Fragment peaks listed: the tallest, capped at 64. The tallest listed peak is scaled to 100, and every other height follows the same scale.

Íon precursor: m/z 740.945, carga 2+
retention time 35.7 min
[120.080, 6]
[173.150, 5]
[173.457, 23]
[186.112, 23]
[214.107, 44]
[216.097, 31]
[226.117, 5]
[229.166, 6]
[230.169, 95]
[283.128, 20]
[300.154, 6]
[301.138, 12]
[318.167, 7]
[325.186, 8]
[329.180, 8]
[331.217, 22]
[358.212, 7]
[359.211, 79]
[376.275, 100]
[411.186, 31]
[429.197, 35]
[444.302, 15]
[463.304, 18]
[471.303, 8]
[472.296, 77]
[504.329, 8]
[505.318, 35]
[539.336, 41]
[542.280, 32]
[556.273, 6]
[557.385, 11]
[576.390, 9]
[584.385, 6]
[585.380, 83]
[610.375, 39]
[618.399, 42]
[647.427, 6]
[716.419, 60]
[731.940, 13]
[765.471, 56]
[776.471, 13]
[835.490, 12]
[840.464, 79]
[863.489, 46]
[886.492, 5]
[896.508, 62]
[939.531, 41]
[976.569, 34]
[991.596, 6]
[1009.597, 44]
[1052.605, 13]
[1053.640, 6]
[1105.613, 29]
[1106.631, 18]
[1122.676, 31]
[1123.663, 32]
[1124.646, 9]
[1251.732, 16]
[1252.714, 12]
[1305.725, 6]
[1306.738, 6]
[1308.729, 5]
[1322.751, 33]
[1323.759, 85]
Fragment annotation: 376.275: y1; 505.318: y2; 618.399: y3; 765.471: y4; 896.508: y5; 1009.597: y6; 1122.676: y7; 359.211: b1; 472.296: b2; 585.380: b3; 716.419: b4; 863.489: b5; 976.569: b6; 1105.613: b7; 331.217: a1; 444.302: a2; 557.385: a3; 835.490: a5; 731.940: p-H2O^2; 120.080: immonium F; 230.169: tag ion
Putative IDs:
#1 [+229.1629]-ELLMFLEK[+229.1629], probability 99%
Bond coverage: 7 of 7 | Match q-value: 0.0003 | Protein's organism: Arabidopsis thaliana | Order taken from the database: none

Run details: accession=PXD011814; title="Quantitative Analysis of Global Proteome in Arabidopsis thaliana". The sample was taken from Arabidopsis thaliana. Sample conditions: material: seedling. For digestion, trypsin was used. For these measurements the instrument was Q Exactive and fragmentation was done by HCD.